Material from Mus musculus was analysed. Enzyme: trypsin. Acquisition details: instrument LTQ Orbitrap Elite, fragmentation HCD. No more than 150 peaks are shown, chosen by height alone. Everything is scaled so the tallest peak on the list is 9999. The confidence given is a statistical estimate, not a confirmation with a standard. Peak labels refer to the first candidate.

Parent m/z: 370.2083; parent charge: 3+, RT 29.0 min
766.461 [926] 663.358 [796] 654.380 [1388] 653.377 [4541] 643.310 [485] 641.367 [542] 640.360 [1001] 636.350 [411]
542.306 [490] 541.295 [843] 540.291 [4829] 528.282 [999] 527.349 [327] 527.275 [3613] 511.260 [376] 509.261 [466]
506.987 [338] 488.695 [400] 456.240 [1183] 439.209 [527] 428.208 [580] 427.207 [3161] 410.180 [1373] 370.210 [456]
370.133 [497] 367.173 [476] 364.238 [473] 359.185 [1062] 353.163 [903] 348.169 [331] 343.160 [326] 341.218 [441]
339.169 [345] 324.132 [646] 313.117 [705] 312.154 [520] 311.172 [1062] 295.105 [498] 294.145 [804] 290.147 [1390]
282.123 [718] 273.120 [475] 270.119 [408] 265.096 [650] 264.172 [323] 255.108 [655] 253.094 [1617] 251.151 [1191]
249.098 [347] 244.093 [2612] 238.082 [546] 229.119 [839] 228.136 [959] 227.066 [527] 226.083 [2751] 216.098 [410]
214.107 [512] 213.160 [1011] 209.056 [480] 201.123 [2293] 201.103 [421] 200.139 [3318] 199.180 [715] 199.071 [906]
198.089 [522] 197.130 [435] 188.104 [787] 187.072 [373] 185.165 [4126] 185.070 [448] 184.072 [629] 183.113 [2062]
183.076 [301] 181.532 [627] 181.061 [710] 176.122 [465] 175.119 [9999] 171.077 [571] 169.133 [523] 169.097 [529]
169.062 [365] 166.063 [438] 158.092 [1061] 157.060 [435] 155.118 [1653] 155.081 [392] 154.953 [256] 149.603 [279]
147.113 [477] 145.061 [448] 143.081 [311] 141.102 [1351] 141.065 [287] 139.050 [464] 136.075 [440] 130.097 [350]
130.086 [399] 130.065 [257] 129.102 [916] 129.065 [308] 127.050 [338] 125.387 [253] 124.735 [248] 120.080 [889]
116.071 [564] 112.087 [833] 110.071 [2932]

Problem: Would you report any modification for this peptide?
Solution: None.

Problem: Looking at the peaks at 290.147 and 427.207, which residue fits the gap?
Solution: Gap of 137.060 observed, consistent with residue mass 137.059 for histidine (H).

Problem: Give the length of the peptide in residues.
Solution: 9 residues long.

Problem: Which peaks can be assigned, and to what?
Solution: 110.071 [immonium H] | 112.087 [immonium R-NH3] | 158.092 [y1-NH3] | 175.119 [y1] | 176.122 [y1 isotope] | 201.123 [a2] | 214.107 [y3++] | 229.119 [b2] | 273.120 [y2-NH3] | 290.147 [y2] | 341.218 [internal-NIL] | 343.160 [b3] | 364.238 [internal-LLH] | 370.210 [precursor+++] | 410.180 [y3-NH3] | 427.207 [y3] | 428.208 [y3 isotope] | 540.291 [y4] | 541.295 [y4 isotope] | 636.350 [y5-NH3] | 653.377 [y5] | 654.380 [y5 isotope] | 766.461 [y6]

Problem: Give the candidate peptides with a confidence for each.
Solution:
#1 VENILLHDR, probability 0.99

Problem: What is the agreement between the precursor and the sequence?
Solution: Expected m/z 370.2085; deviation -0.5 ppm.